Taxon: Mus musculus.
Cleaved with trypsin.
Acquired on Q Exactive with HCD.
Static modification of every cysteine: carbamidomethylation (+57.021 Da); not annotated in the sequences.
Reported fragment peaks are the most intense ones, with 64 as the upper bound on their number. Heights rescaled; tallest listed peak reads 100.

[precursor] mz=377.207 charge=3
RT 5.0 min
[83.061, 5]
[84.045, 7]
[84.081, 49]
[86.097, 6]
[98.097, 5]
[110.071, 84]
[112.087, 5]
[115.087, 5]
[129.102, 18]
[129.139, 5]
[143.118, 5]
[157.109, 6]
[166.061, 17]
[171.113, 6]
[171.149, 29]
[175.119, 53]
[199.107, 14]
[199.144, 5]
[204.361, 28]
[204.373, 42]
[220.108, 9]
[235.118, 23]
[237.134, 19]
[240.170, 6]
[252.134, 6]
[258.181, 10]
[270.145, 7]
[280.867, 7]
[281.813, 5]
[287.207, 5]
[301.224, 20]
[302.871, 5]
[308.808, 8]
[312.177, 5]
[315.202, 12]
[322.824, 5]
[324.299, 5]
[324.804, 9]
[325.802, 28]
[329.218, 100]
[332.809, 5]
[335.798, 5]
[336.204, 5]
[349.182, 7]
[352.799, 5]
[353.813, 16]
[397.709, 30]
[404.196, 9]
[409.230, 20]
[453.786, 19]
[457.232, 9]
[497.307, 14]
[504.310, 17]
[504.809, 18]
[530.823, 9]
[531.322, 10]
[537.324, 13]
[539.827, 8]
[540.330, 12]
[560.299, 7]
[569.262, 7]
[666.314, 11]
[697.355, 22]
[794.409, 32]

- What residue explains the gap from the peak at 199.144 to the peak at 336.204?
  Subtraction gives 137.060, which matches the residue mass of histidine (H) (137.059).

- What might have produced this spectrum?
  VVHPHRPCK (confident)

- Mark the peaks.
  84.081 imm. K-NH3, 110.071 imm. H, 112.087 imm. R-NH3, 129.102 y(1)-H2O, 171.149 a(2), 199.144 b(2), 336.204 b(3), 349.182 y(5)++, 397.709 y(6)++, 404.196 y(3), 560.299 y(4), 697.355 y(5), 794.409 y(6)

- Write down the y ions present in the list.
  y3, y4, y5 and y6.

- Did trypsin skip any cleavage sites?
  It has none.

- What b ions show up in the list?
  b2 and b3.

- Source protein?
  Unconventional myosin-Ic (Myo1c, Q9WTI7), residues 16 to 24.